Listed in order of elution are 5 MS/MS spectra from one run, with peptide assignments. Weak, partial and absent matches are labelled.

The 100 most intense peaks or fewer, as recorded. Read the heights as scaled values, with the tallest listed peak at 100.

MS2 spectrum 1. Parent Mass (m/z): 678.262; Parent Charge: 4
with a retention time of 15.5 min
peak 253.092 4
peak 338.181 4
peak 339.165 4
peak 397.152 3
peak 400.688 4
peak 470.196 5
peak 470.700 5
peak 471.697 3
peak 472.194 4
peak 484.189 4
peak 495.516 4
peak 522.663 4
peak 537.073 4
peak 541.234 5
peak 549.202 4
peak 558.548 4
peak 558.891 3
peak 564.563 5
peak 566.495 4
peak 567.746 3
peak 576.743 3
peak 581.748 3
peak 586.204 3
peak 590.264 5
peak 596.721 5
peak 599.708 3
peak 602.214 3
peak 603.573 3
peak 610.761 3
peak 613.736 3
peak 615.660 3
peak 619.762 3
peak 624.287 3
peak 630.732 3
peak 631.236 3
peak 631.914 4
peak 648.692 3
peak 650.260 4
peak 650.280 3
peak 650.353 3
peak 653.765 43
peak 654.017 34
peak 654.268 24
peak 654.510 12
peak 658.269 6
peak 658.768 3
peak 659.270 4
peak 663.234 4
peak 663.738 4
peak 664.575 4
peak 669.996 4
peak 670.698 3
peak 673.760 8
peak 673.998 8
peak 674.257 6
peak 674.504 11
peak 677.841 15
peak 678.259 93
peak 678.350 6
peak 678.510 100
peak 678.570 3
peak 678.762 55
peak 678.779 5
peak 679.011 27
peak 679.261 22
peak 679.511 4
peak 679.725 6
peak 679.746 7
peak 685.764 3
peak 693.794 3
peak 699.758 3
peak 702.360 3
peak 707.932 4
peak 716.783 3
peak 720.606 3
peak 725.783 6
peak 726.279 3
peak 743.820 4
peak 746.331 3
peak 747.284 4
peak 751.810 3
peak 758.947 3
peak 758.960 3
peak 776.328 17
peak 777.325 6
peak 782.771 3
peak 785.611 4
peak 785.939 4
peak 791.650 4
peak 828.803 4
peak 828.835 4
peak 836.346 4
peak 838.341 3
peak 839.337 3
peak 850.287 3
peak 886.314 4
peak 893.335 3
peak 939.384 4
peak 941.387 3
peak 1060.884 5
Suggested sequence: RNS(ph)DRSEDGYHSDGDYGEHDYR (weak); alternatively RNSDRS(ph)EDGYHSDGDYGEHDYR (weak)
Species: Homo sapiens
Peak assignments (best match):
y2 +YR	338.181
y4 +HD	590.264
y6 +GE	776.328
y7 +Y	939.384
y7²⁺	470.196
y10²⁺ +DGD	613.736
y12²⁺ +HS	725.783
y12³⁺	484.189
y15²⁺ +DGY	893.335
b9²⁺	549.202
b10²⁺ +Y	630.732
b12³⁺ +HS	495.516
b14²⁺ +DG	828.803
b15²⁺ +D	886.314
b17³⁺ +YG	664.575
b18²⁺ +E	1060.884
y12-H2O²⁺	716.783
b10-H3PO4²⁺	581.748
b11-H3PO4²⁺	650.280
b12-H3PO4²⁺	693.794
prec-H3PO4⁴⁺	653.765
prec-H2O⁴⁺	673.760
prec-NH3⁴⁺	673.998
prec⁴⁺	678.259
y7²⁺ iso1	470.700
b10²⁺ iso1	631.236
prec-H3PO4⁴⁺ iso1	654.017
prec-H3PO4⁴⁺ iso2	654.268
prec⁴⁺ iso1	678.510
prec⁴⁺ iso2	678.762
prec⁴⁺ iso3	679.011
y12²⁺ iso1	726.279
y6 iso1	777.325

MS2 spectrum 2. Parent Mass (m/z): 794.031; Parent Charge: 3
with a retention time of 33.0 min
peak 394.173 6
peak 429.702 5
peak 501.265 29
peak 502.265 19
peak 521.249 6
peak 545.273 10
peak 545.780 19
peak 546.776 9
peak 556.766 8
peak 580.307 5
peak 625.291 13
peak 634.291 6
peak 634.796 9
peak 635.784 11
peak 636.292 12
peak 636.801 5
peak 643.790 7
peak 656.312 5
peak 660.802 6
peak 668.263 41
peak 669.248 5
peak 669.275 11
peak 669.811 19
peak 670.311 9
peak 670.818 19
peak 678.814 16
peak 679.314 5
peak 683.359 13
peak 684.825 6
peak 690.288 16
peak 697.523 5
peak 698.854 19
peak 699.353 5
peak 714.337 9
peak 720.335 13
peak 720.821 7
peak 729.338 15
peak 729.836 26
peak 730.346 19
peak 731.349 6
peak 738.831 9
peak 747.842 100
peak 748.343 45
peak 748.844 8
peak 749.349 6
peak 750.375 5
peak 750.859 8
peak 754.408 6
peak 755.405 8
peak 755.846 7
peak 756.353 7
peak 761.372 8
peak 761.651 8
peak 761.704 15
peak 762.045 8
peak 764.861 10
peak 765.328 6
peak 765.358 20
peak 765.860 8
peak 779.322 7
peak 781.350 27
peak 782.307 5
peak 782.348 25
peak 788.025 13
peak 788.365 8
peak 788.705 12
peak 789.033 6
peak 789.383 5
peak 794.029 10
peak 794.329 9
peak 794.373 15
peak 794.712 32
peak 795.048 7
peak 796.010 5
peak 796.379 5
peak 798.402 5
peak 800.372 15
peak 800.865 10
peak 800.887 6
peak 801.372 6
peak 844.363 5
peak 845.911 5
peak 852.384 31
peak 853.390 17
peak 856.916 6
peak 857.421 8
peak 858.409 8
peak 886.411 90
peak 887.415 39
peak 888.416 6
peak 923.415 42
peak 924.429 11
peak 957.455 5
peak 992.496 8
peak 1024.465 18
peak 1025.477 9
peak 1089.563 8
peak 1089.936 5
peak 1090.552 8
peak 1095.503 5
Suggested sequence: TDKTDEPVPGASSATAALS(ph)PQEK (very strong)
PTMs: phosphorylation on S19
Calculated mass: 2379.0843 Da
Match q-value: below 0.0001
Species: Homo sapiens
Peak assignments:
y4	501.265
y5 +S(ph)	668.263
y6 +L	781.350
y7 +A	852.384
y8 +A	923.415
y9 +T	1024.465
y10 +A	1095.503
y15²⁺	747.842
y17²⁺ +PV	845.911
y20³⁺ +TDE	679.314
b6	690.288
b7²⁺ +P	394.173
b8 +V	886.411
b14²⁺	678.814
b15²⁺ +T	729.338
b16²⁺ +A	764.861
b17²⁺ +A	800.372
b18²⁺ +L	856.916
y6-H3PO4	683.359
y7-H3PO4	754.408
y15-H3PO4²⁺	698.854
y15-H2O²⁺	738.831
b13-H2O²⁺	634.291
b14-H2O²⁺	669.811
b15-H2O²⁺	720.335
b15-NH3²⁺	720.821
b16-H2O²⁺	755.846
prec-H3PO4³⁺	761.372
prec-H2O³⁺	788.025
prec³⁺	794.029
y4 iso1	502.265
b14-H2O²⁺ iso1	670.311
y15-H3PO4²⁺ iso1	699.353
b15²⁺ iso1	729.836
y15²⁺ iso1	748.343
y15²⁺ iso2	748.844
y15²⁺ iso3	749.349
b16-H2O²⁺ iso1	756.353
prec-H3PO4³⁺ iso1	761.704
y6 iso1	782.348
prec-H2O³⁺ iso1	788.365
prec-H2O³⁺ iso2	788.705
prec-H2O³⁺ iso3	789.033
y7 iso1	853.390
b18²⁺ iso1	857.421
b8 iso1	887.415
b8 iso2	888.416
y9 iso1	1025.477

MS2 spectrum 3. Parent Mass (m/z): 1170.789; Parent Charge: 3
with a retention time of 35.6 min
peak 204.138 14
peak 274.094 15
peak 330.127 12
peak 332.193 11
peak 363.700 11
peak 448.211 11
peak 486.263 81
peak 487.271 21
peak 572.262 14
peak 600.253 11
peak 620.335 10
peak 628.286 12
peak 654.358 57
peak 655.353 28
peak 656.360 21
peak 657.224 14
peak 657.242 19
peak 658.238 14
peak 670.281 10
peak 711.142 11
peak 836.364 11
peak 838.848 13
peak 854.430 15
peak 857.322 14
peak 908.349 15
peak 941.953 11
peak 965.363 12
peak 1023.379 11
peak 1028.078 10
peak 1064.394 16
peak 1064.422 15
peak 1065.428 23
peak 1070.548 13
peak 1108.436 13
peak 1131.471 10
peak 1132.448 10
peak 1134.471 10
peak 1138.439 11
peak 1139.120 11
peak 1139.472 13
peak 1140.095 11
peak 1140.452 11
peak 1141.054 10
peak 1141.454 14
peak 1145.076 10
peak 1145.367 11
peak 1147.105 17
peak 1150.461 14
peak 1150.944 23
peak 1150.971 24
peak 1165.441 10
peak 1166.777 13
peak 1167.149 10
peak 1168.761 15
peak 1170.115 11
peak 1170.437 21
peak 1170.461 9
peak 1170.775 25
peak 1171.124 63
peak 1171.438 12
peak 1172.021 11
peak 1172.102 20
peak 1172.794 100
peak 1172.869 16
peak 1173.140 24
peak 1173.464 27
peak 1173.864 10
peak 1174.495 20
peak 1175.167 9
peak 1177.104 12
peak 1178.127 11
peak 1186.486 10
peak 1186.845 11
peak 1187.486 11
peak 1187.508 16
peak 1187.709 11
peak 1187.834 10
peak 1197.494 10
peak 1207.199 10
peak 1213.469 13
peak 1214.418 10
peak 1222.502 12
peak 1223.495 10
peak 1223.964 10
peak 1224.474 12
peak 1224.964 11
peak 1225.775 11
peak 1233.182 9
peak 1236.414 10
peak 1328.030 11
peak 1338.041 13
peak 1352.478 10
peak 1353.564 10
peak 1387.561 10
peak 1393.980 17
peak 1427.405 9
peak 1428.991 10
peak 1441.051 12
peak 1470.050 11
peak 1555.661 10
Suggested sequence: EAELES(ph)PEVM(ox)PEEEDEDDEDGGEEAPAPGGAGK (strong)
PTMs: phosphorylation on S6 and oxidation on M10
Calculated mass: 3509.3349 Da
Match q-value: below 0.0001
Species: Homo sapiens
Peak assignments:
y2 +GK	204.138
y4 +GA	332.193
y6 +PG	486.263
y8 +PA	654.358
y10 +EA	854.430
y19²⁺	908.349
y23²⁺	1150.461
y24²⁺ +M(ox)	1223.964
y26²⁺ +EV	1338.041
y28²⁺ +S(ph)P	1470.050
b3 +EAE	330.127
b5 +LE	572.262
b8 +S(ph)PE	965.363
b9 +V	1064.422
y23-H2O²⁺	1141.454
y6 iso1	487.271
y23²⁺ iso1	1150.971
y24²⁺ iso1	1224.474

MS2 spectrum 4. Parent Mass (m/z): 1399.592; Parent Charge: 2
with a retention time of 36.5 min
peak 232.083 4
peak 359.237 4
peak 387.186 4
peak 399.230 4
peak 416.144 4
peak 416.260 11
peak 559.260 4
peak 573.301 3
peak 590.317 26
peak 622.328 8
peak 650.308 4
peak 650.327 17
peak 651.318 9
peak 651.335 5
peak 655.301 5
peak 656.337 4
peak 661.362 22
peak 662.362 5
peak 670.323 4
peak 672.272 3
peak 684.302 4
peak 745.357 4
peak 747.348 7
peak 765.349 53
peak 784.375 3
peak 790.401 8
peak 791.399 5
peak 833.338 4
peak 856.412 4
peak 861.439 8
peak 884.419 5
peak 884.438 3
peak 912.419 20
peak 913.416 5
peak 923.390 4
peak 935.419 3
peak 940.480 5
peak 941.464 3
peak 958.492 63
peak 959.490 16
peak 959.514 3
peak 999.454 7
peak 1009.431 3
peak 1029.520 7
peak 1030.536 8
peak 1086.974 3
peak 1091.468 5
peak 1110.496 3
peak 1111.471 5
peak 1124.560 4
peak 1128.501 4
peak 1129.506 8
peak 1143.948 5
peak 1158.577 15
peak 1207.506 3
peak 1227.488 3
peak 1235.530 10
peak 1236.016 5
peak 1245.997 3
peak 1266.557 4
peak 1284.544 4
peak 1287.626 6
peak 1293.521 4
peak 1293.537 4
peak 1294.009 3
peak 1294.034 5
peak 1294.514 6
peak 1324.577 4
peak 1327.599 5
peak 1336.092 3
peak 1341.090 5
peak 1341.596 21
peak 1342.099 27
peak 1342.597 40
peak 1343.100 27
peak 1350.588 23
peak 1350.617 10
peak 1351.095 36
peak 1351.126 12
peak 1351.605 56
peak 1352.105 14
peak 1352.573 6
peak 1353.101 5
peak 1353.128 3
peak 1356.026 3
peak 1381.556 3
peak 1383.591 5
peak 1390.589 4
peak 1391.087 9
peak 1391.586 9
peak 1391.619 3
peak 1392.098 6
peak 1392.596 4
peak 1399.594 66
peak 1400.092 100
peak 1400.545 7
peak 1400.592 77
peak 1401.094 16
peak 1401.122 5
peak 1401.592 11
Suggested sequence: VIGQDHDFSESS(ph)EEEAPAEASSGALR (moderate); alternatively VIGQDHDFSES(ph)SEEEAPAEASSGALR (very weak)
Species: Homo sapiens
Peak assignments (best match):
y3 +ALR	359.237
y4 +G	416.260
y6 +SS	590.317
y7 +A	661.362
y8 +E	790.401
y9 +A	861.439
y10 +P	958.492
y11 +A	1029.520
y12 +E	1158.577
y13 +E	1287.626
y24²⁺	1293.521
b6	650.327
b7 +D	765.349
b8 +F	912.419
b9 +S	999.454
b10 +E	1128.501
y4-NH3	399.230
y6-NH3	573.301
y10-H2O	940.480
y10-NH3	941.464
b7-H2O	747.348
b10-H2O	1110.496
b10-NH3	1111.471
b12-H3PO4	1284.544
a6	622.328
a8	884.419
prec-H3PO4²⁺	1350.617
prec-H2O²⁺	1390.589
prec-NH3²⁺	1391.087
prec²⁺	1399.594
b6 iso1	651.335
y7 iso1	662.362
y8 iso1	791.399
b8 iso1	913.416
y10 iso1	959.490
prec-H3PO4²⁺ iso1	1351.126
prec-NH3²⁺ iso1	1391.586
prec-NH3²⁺ iso2	1392.098
prec-NH3²⁺ iso3	1392.596
prec²⁺ iso1	1400.092
prec²⁺ iso2	1400.592
prec²⁺ iso3	1401.094

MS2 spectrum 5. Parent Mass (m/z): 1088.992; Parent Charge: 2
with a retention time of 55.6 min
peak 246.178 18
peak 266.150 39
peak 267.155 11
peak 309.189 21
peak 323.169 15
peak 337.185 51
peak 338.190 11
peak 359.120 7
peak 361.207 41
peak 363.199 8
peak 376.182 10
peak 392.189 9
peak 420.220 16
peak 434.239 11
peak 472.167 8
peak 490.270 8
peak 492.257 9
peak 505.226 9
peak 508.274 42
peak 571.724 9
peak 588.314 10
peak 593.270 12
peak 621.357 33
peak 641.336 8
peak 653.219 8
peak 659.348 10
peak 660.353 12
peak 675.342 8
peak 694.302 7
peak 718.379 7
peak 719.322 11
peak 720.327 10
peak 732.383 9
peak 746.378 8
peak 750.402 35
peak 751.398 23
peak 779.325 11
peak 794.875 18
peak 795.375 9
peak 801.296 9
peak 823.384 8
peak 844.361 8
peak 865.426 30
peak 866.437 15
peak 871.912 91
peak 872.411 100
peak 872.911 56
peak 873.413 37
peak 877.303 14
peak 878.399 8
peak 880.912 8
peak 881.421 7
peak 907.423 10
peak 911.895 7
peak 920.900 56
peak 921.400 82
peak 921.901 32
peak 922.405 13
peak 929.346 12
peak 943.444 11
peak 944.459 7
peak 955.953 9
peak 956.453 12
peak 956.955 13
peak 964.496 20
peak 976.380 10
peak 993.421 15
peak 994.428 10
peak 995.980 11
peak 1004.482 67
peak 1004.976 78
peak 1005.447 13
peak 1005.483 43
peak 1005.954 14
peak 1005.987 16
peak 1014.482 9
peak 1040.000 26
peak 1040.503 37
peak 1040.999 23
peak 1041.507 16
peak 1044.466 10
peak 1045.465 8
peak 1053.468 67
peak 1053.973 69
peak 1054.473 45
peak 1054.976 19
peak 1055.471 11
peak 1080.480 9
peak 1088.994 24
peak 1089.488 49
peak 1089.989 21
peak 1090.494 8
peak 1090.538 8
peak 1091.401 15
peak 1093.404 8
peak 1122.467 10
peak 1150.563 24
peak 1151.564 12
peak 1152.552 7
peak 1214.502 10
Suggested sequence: APPAPGPASGGS(ph)GEVDELFDVK (moderate); alternatively APPAPGPAS(ph)GGSGEVDELFDVK (very weak)
Species: Homo sapiens
Peak assignments (best match):
y2 +VK	246.178
y3 +D	361.207
y4 +F	508.274
y5 +L	621.357
y6 +E	750.402
y7 +D	865.426
y8 +V	964.496
y10 +GE	1150.563
y18²⁺	920.900
y21²⁺ +PPA	1053.468
b3 +APP	266.150
b4 +A	337.185
b5 +P	434.239
b7 +GP	588.314
b8 +A	659.348
b9 +S	746.378
y4-H2O	490.270
y6-H2O	732.383
y16-H3PO4²⁺	794.875
y17-H3PO4²⁺	823.384
y18-H3PO4²⁺	871.912
y18-H2O²⁺	911.895
y19-H3PO4²⁺	907.423
y20-H3PO4²⁺	955.953
y21-H3PO4²⁺	1004.482
y21-H2O²⁺	1044.466
b8-H2O	641.336
a4	309.189
prec-H3PO4²⁺	1040.000
prec-NH3²⁺	1080.480
prec²⁺	1088.994
PAPG internal	323.169
PPAP internal	363.199
LFD internal	376.182
PPAPG internal	420.220
DELF internal	505.226
b3 iso1	267.155
b4 iso1	338.190
y16-H3PO4²⁺ iso1	795.375
y7 iso1	866.437
y18-H3PO4²⁺ iso1	872.411
y18-H3PO4²⁺ iso2	872.911
y18-H3PO4²⁺ iso3	873.413
y18²⁺ iso1	921.400
y18²⁺ iso2	921.901
y18²⁺ iso3	922.405
y20-H3PO4²⁺ iso1	956.453
y20-H3PO4²⁺ iso2	956.955
y21-H3PO4²⁺ iso1	1004.976
y21-H3PO4²⁺ iso2	1005.483
y21-H3PO4²⁺ iso3	1005.987
prec-H3PO4²⁺ iso1	1040.503
prec-H3PO4²⁺ iso2	1040.999
prec-H3PO4²⁺ iso3	1041.507
y21²⁺ iso1	1053.973
y21²⁺ iso2	1054.473
y21²⁺ iso3	1054.976
prec²⁺ iso1	1089.488
prec²⁺ iso2	1089.989
prec²⁺ iso3	1090.494
y10 iso1	1151.564

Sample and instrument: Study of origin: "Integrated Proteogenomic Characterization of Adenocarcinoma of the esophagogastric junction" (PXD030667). Sample source (organism): Homo sapiens. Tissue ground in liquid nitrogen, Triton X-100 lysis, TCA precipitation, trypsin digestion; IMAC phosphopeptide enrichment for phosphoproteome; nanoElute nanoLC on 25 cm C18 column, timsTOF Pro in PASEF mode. The enzyme used for digestion was trypsin.